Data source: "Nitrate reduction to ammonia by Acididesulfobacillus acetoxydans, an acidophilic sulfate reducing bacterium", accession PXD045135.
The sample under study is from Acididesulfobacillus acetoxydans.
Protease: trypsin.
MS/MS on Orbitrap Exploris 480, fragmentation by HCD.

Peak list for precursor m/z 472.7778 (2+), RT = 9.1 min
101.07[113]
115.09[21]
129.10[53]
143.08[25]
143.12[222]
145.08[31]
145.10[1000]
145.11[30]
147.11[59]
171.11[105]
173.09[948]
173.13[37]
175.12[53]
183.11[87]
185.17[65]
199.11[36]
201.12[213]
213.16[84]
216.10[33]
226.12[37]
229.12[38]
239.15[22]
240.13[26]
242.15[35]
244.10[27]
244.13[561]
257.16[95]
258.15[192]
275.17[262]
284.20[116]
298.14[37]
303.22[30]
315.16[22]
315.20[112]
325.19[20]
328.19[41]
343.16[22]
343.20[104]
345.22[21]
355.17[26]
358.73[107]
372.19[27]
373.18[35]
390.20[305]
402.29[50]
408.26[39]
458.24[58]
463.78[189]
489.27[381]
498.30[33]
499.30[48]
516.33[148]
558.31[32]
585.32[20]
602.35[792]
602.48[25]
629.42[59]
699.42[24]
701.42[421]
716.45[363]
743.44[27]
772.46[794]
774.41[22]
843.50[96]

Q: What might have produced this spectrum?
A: TAAVIVDQK, 0.99

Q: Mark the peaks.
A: 147.11: y1 +K | 275.17: y2 +Q | 390.20: y3 +D | 489.27: y4 +V | 602.35: y5 +I | 701.42: y6 +V | 772.46: y7 +A | 843.50: y8 +A | 173.09: b2 +TA | 244.13: b3 +A | 343.20: b4 +V | 129.10: y1-H2O | 257.16: y2-H2O | 258.15: y2-NH3 | 372.19: y3-H2O | 373.18: y3-NH3 | 585.32: y5-NH3 | 226.12: b3-H2O | 325.19: b4-H2O | 145.10: a2 | 315.20: a4 | 115.09: internal AA-CO | 143.08: internal AA | 143.12: internal AV-CO | 171.11: internal AV | 185.17: internal VI-CO | 213.16: internal VI | 242.15: internal AAV | 284.20: internal AVI | 328.19: internal IVD | 101.07: Imm-Q

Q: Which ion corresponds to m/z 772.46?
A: The peak at m/z 772.46 is assigned to y7, which represents the last 7 residues (AVIVDQK), charge 1+.

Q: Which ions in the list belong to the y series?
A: y1, y2, y3, y4, y5, y6, y7 and y8.

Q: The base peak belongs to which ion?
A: Ion a2 is the peak at m/z 145.10: the first 2 residues (TA), charge 1+, minus CO.

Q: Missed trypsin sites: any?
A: None present.